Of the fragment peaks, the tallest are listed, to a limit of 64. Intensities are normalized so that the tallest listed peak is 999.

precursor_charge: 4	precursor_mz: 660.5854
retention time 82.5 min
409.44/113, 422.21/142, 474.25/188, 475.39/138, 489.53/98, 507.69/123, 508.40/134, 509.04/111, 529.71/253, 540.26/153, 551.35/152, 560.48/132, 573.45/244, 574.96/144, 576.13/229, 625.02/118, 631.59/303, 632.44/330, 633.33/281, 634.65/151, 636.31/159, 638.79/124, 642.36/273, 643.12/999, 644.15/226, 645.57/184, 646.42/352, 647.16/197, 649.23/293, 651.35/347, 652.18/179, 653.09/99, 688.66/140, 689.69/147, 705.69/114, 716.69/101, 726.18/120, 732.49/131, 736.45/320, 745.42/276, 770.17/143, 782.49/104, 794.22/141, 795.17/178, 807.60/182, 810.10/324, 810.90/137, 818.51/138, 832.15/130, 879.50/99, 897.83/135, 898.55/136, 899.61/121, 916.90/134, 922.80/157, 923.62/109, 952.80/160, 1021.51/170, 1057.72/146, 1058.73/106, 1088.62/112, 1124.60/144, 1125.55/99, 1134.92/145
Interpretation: DAAVEATDKAEFQIEVDAYEAILK - fairly high, 90%
Modifications: none | Molecular formula: C117H183N27O42 | Precursor error: +4.2 ppm | Matched intensity: 21% | Bonds covered: 7 of 23 | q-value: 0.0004 | Source protein: ATP synthase subunit delta, mitochondrial (CGI_10004572, K1PQJ9) | Organism: Magallana gigas | Order not shown by the fragments: D1-E11, I14-E15, V16-D17, E20-K24
Marked peaks:
573.45: y5
736.45: y6
807.60: y7
1021.51: y9
632.44: y11++
770.17: y13++
551.35: b11++
625.02: b12++
810.10: b15++
952.80: b18++
745.42: b14++ or a8

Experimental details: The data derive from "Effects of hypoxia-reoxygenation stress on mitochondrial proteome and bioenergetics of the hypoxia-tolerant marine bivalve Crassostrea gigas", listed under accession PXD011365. Taxonomy: Magallana gigas. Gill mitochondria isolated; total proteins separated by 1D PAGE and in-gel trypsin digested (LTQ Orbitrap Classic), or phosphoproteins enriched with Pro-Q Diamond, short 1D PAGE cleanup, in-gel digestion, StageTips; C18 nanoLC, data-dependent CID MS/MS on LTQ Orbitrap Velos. Sample details: material: gill mitochondria. The protein sample was treated with trypsin for digestion. Fragmentation | CID. Expect fragment mass errors of up to 0.5 m/z.